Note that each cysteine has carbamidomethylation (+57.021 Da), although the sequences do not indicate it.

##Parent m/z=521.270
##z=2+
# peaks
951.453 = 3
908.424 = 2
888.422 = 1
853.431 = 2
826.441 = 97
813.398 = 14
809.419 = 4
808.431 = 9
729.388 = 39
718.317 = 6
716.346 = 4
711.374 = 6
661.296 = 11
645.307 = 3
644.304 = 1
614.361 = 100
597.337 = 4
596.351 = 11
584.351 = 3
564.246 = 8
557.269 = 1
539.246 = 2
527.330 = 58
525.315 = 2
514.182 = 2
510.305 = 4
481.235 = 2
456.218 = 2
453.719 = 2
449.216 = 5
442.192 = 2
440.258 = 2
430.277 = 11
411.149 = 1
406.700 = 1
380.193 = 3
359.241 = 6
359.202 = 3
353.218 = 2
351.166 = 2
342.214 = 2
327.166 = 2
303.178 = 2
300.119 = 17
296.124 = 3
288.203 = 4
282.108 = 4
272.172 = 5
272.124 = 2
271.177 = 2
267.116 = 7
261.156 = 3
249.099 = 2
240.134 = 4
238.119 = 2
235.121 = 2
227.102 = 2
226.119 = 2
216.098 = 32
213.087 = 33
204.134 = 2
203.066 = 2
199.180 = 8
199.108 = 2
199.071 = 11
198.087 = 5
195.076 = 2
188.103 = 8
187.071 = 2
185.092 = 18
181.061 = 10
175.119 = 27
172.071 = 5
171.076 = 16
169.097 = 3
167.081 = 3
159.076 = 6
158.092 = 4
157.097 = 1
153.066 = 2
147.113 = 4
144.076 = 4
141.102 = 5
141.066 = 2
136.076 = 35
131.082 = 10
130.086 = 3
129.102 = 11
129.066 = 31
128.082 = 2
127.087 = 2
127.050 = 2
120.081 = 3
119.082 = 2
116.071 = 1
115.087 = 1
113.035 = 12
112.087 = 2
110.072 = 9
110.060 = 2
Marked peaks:
ion	m/z
y1	175.119
y2	288.203
y3	359.241
y4	430.277
y5	527.330
y6	614.361
y7	729.388
y8	826.441
b2	216.098
y1-NH3	158.092
y2-NH3	271.177
y3-NH3	342.214
y5-NH3	510.305
y6-H2O	596.351
y6-NH3	597.337
y7-H2O	711.374
y8-H2O	808.431
y8-NH3	809.419
b2-H2O	198.087
b2-NH3	199.071
b3-NH3	296.124
b4-NH3	411.149
a2	188.103
int. PA-CO	141.102
int. SP-CO	157.097
int. SP-H2O	167.081
int. PA	169.097
int. SP	185.092
int. DS	203.066
int. PD	213.087
int. PAA	240.134
int. PDS-H2O	282.108
int. PDS	300.119
int. SPAA	327.166
int. PAAL	353.218
int. PDSPAA	539.246
Imm-R-NH3	112.087
Sequence: TNPDSPAALR
Confidence: 0.99
PTMs: none
Chemical formula: C43H72N14O16
Theoretical neutral mass: 1040.5251 Da
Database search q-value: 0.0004

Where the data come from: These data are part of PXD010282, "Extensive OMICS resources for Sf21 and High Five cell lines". Organisms in this study: Spodoptera frugiperda and Trichoplusia ni. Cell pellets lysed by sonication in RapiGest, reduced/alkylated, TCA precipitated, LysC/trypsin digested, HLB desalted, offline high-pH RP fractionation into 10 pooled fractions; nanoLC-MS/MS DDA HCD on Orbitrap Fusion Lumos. The sample: strain: Sf21; material: cells; extract: tryptic peptides, high pH reversed-phase prefractionated; method: MaxQuant Andromeda peak list, HCD FTMS. Protease for the digest: trypsin. These are deconvoluted peaks, so an ion of higher charge, the precursor included, can appear at its 1+ m/z.